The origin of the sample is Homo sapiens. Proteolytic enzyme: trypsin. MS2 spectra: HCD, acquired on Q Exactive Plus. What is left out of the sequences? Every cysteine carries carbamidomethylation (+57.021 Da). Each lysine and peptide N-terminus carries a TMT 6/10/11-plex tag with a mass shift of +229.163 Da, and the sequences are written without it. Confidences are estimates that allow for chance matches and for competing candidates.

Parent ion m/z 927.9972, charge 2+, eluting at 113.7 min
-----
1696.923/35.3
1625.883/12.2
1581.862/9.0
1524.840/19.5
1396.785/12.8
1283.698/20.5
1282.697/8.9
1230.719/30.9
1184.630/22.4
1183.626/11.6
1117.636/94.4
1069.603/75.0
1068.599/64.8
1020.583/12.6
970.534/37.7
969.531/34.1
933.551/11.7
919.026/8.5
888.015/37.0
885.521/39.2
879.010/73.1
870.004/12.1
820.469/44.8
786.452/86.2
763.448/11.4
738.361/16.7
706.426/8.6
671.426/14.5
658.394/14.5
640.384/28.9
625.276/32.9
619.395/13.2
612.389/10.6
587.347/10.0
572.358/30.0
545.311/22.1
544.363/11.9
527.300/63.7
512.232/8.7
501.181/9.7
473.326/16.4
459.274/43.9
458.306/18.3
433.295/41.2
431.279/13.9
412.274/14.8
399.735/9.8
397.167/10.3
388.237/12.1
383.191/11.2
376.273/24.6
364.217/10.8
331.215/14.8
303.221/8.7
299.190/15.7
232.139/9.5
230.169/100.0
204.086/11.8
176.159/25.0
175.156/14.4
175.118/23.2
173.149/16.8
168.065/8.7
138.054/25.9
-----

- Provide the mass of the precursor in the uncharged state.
  1853.980 Da. Working: subtract the proton mass 1.00728 from the m/z, then multiply by 2.

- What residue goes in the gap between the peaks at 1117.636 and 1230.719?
  Spacing 113.083 -> leucine or isoleucine (L/I), residue mass 113.084.

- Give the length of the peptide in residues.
  Residues: 14.

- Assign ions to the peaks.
  - intact tag, 230.169
- y_1, 376.273
- b_1, 397.167
- b_2-H3PO4, 412.274
- y_2, 433.295
- b_3-H3PO4, 527.300
- y_4, 619.395
- b_3, 625.276
- b_4-H3PO4, 640.384
- y_5, 706.426
- b_4, 738.361
- y_6, 763.448
- y_7, 820.469
- p-H3PO4++, 879.010
- y_8, 933.551
- y_9, 1020.583
- y_10, 1117.636
- y_11, 1230.719

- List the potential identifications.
  S(+79.97)LDLPSIGGSSVGK, probability 90%
Apparently also in the isolation window: TGAIVDVPVGEELLGR/2 at m/z 927.53, with y_1 175.118, y_2 232.139, b_2 388.237, y_4 458.306, b_3 459.274, b_4 572.358, y_5 587.347, b_5 671.426, b_6 786.452, b_7 885.521, y_9 969.531, y_10 1068.599, y_11 1183.626, y_12 1282.697